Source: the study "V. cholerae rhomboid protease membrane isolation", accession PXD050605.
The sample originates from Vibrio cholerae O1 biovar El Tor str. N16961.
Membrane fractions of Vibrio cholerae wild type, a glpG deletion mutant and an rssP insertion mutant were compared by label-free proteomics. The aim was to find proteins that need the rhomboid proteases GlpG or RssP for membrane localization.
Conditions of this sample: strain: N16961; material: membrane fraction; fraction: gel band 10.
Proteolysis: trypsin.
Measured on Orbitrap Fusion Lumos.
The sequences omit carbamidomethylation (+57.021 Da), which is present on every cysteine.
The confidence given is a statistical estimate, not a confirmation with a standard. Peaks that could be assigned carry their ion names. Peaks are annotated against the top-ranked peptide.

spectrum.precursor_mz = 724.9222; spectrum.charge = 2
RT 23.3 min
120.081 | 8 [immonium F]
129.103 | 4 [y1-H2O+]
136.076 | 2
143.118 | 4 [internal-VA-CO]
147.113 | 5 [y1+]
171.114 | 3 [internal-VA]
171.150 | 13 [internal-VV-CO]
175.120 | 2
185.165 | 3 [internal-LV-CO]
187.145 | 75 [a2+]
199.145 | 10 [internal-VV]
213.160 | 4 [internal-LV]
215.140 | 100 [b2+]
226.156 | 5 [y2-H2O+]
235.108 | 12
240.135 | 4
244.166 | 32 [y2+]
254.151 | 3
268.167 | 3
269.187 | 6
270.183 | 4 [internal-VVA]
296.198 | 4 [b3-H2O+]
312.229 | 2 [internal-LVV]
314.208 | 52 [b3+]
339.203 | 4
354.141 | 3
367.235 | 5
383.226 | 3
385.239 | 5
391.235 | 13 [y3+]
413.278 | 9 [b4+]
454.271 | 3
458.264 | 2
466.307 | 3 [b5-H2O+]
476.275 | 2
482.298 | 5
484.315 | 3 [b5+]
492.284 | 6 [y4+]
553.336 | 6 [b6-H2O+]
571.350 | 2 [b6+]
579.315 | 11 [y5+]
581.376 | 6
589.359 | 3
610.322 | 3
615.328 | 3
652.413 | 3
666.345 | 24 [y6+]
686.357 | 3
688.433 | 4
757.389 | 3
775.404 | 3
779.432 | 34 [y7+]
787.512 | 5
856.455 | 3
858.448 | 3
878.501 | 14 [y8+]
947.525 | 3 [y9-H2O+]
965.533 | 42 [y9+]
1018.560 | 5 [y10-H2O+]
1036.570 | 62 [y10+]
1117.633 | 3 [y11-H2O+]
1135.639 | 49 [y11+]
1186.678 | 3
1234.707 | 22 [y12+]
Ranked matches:
  TLVVASVLSSTFPK (99%)
Molecular formula: C67H113N15O20
Theoretical neutral mass: 1447.8286 Da
Mass error: +0.8 ppm
Intensity explained: 85%
Backbone bonds with an ion: 12 of 13
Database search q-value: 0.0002
Source protein: HDOD domain-containing protein (VC_A0034, Q9KND1)
Protein positions: 97-110
Neutral mass: 1447.830 Da
Order taken from the database: T1-L2